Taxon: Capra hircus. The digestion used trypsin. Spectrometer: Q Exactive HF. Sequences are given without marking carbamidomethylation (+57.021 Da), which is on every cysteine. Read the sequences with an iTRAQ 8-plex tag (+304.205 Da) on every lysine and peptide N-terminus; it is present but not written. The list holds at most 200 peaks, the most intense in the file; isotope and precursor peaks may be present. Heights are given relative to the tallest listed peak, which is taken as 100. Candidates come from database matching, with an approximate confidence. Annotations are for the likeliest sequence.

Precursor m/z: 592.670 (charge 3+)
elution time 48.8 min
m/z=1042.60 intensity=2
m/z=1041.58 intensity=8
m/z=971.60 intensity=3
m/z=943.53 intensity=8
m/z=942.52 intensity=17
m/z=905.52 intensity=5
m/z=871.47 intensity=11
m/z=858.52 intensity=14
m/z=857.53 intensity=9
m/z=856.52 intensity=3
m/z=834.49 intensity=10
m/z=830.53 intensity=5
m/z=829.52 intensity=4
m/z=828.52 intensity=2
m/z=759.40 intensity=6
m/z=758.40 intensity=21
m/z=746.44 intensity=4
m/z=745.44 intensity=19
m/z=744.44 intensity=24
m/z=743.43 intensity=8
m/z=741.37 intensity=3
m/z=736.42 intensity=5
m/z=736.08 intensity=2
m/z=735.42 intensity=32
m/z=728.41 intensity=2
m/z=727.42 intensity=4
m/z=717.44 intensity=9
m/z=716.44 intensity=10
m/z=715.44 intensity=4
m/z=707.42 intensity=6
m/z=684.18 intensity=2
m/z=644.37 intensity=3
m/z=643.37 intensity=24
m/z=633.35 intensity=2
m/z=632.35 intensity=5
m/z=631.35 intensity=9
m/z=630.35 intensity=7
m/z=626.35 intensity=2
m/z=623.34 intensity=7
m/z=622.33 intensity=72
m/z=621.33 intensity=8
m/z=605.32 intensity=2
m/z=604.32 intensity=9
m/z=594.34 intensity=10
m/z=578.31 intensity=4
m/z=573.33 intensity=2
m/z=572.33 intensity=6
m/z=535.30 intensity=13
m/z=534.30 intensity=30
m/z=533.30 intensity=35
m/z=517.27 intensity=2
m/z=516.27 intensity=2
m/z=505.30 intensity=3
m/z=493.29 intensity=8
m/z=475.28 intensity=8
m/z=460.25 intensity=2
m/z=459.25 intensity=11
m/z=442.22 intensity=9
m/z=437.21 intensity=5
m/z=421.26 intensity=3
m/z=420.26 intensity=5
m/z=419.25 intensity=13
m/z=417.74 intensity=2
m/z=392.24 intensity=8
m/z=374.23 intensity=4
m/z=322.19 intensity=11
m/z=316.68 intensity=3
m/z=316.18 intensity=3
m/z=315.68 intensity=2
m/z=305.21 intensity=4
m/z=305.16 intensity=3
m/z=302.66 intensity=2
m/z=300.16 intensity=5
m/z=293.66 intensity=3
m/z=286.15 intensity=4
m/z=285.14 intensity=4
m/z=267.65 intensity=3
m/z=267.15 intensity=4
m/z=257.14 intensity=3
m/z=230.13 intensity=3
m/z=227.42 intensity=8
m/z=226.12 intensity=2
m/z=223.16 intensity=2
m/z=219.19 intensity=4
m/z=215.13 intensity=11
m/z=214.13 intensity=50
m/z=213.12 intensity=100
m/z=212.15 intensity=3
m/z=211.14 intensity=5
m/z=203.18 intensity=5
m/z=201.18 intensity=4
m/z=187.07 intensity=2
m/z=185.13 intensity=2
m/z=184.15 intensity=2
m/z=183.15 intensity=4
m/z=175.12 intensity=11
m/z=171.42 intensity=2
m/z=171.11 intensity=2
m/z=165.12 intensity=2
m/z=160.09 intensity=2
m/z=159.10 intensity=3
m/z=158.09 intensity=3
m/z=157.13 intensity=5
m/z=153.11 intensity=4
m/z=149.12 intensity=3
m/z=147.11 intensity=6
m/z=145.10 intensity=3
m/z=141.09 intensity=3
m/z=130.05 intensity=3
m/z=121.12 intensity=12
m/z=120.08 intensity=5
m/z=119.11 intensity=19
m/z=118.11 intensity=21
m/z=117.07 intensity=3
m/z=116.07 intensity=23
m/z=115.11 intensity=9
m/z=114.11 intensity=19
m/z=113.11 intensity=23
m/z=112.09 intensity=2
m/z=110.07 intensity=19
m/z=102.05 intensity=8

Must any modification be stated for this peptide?
No, none.

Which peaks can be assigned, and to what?
m/z 102.05: E immonium
m/z 110.07: H immonium
m/z 112.09: R-NH3 immonium
m/z 113.11: reporter
m/z 114.11: reporter
m/z 115.11: reporter
m/z 118.11: reporter
m/z 119.11: reporter
m/z 121.12: reporter
m/z 157.13: internal AI-CO
m/z 158.09: y1-NH3
m/z 171.11: internal VA
m/z 175.12: y1
m/z 185.13: internal AI
m/z 187.07: internal DA
m/z 230.13: y3++
m/z 300.16: internal AID
m/z 305.16: y2-NH3
m/z 305.21: tag ion
m/z 322.19: y2
m/z 392.24: b1
m/z 437.21: internal DALH
m/z 442.22: y3-NH3
m/z 459.25: y3
m/z 460.25: y3 13C
m/z 475.28: b2-H2O
m/z 493.29: b2
m/z 572.33: y4
m/z 573.33: y4 13C
m/z 594.34: a3
m/z 604.32: b3-H2O
m/z 605.32: b3-H2O 13C
m/z 622.33: b3
m/z 623.34: b3 13C
m/z 626.35: y5-NH3
m/z 643.37: y5
m/z 644.37: y5 13C
m/z 707.42: a4
m/z 735.42: b4
m/z 736.42: b4 13C
m/z 741.37: y6-NH3
m/z 758.40: y6
m/z 759.40: y6 13C
m/z 834.49: b5
m/z 871.47: y7
m/z 905.52: b6
m/z 942.52: y8
m/z 1041.58: y9

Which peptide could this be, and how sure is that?
STEIVAIDALHFR (99%)

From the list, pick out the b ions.
b1, b2, b3, b4, b5 and b6.

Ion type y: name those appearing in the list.
y1, y2, y3, y4, y5, y6, y7, y8 and y9.

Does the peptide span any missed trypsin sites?
It has none.

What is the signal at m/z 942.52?
m/z 942.52 is assigned as y8, that is, the last 8 residues (AIDALHFR), charge 1+.